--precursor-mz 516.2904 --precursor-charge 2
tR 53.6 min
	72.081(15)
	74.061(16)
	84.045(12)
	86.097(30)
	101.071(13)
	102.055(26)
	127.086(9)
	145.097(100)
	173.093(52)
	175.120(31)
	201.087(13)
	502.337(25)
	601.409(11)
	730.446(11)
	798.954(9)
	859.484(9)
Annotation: y1 at 175.120 | y4 at 502.337 | y5 at 601.409 | y6 at 730.446 | y7 at 859.484 | b2 at 173.093 | a1 at 74.061 | a2 at 145.097 | int AE at 201.087 | imm(V) at 72.081 | imm(E-18) at 84.045 | imm(L/I) at 86.097 | imm(E) at 102.055
Rank 1: TAEEVTILR
Posterior probability: 99%
Other candidates: -
Chemical formula: C44H78N12O16
Error: +0.4 ppm
Bond coverage: 5 of 8
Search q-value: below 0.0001
Measured neutral mass: 1030.566 Da
Order not fixed by the main ion series: T1-A2, T6-L8

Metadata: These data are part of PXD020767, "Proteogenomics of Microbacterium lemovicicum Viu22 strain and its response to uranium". Taxon: Microbacterium sp. LEw-1055. Experimental condition: strain: Viu22. The proteins had been digested by trypsin. Run on Q Exactive HF.